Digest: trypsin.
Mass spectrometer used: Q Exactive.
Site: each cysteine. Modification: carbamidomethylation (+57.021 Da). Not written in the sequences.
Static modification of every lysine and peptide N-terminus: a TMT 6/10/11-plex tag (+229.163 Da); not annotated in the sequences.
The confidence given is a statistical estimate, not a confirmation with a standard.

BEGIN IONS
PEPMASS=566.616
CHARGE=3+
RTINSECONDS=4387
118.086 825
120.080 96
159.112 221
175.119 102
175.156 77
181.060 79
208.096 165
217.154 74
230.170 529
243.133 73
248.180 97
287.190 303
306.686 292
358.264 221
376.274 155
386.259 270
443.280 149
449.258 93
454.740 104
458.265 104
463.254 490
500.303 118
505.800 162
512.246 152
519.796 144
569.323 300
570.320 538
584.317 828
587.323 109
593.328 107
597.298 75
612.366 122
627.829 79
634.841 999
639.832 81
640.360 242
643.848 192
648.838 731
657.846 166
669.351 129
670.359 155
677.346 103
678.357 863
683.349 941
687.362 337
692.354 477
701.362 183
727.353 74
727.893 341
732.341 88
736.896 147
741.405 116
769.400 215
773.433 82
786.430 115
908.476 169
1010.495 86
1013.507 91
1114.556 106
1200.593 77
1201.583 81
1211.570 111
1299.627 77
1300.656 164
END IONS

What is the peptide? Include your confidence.
GVGGS[+79.9663]AERLEESVV [0.99]

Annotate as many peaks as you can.
y1 118.09 | y2 217.15 | tag ion 230.17 | b1 287.19 | a2 358.26 | b2 386.26 | b3 443.28 | b8-H3PO4++ 463.25 | b4 500.30 | b8++ 512.25 | b9-H3PO4++ 519.80 | b5-H3PO4 569.32 | b10-H3PO4++ 584.32 | b6-H3PO4 640.36 | b11-H3PO4++ 648.84 | b12-H3PO4++ 692.35 | b12-H2O++ 732.34 | b7-H3PO4 769.40

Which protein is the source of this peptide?
Leucine-rich repeat and fibronectin type-III domain-containing protein 4 (LRFN4, Q6PJG9), residues 622 to 635.